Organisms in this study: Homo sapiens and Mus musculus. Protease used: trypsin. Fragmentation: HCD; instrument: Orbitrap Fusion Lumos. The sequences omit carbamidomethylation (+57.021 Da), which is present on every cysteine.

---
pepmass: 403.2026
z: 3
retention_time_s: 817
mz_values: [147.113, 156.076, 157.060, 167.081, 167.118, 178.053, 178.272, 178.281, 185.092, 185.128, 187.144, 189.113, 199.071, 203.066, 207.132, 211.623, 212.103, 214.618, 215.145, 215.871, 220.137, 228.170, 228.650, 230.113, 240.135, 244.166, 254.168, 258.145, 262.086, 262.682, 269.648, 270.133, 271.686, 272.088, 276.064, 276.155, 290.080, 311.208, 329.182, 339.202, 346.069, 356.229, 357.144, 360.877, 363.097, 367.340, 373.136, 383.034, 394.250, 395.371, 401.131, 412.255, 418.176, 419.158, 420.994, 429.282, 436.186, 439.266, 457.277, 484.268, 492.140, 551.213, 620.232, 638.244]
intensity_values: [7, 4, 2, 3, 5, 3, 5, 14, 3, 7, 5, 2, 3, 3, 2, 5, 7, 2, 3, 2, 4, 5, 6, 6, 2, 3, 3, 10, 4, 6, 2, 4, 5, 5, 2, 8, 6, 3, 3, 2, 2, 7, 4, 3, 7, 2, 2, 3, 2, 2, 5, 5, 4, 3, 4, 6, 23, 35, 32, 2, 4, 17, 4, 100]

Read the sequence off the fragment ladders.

The precursor at m/z 403.2026 with charge 3+ has a neutral mass of 1206.586 Da.

The y-ion series, read from the C-terminus, with a start of 19.018 (water plus a proton):
y1 147.113: +128.095 = K
y2 276.155: +129.042 = E
y3 436.186: +160.031 = C(+57.02)
y4 551.213: +115.027 = D
y5 638.244: +87.031 = S
What remains between the final y ion and the whole peptide (MH+)? 569.35 = an open gap

b series (read from the N-terminus; start 1.007, a proton):
b2 228.170: +227.163 = a gap that could be K + V
b3 356.229: +128.059 = Q
b4 457.277: +101.048 = T

Joining the ladders at b 457.277 and y 638.244: 113.08 = L/I

Sequence with mass gaps: [gap 227.163]QTLSDCEK. Read L as L or I.

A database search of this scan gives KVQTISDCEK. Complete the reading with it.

KV weighs 227.163, for the gap of 227.163.
The peptide's calculated mass is 1206.591 Da.

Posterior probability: 99%
Fragment assignments:
  147.113 y1
  203.066 internal SD
  212.103 internal QT-H2O
  220.137 b4-H2O^2
  228.170 b2
  230.113 internal QT
  258.145 y2-H2O
  262.086 internal CE-CO
  276.064 internal DC
  276.155 y2
  290.080 internal CE
  329.182 internal VQT
  339.202 b3-NH3
  356.229 b3
  363.097 internal SDC
  418.176 y3-H2O
  419.158 y3-NH3
  429.282 a4
  436.186 y3
  439.266 b4-H2O
  457.277 b4
  492.140 internal SDCE
  551.213 y4
  620.232 y5-H2O
  638.244 y5